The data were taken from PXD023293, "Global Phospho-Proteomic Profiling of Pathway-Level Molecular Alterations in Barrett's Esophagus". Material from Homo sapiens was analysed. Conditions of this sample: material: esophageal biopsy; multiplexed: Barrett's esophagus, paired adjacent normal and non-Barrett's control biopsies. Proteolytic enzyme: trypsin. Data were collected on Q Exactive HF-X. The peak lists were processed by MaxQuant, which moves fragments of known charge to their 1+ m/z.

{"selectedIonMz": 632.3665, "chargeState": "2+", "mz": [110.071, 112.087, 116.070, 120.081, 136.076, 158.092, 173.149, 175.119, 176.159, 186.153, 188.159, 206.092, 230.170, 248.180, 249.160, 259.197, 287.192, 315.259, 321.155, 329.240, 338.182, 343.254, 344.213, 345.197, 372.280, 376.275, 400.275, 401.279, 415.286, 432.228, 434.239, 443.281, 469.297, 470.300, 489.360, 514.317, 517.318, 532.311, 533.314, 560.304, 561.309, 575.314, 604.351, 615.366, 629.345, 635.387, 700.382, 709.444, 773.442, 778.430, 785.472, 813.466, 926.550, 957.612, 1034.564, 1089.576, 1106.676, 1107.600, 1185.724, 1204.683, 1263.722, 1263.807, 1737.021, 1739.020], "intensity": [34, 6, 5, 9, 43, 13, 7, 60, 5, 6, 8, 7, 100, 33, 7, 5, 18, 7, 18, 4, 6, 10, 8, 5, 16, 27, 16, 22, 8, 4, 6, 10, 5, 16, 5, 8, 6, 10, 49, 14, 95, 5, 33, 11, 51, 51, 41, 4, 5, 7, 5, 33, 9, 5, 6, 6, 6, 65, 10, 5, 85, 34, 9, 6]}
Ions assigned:
- 175.119: y1
- 338.182: y2
- 635.387: y5
- 287.192: b1
- 344.213: b2
- 443.281: b3
- 514.317: b4
- 629.345: b5
- 700.382: b6
- 813.466: b7
- 926.550: b8
- 158.092: y1-NH3
- 321.155: y2-NH3
- 434.239: y3-NH3
- 259.197: a1
- 415.286: a3
- 785.472: a7
- 1263.722: parent
- 112.087: immonium R-NH3
- 136.076: immonium Y
- 230.170: tag ion
Hits:
  [TMT6plex]-GGVADALLYR: high
Elemental formula: C54[13C]4H95N14[15N]O16 | Calculated monoisotopic mass: 1262.7186 Da | Error: -0.1 ppm | Share of listed intensity explained: 47% | Cleavages seen: 9 of 9 | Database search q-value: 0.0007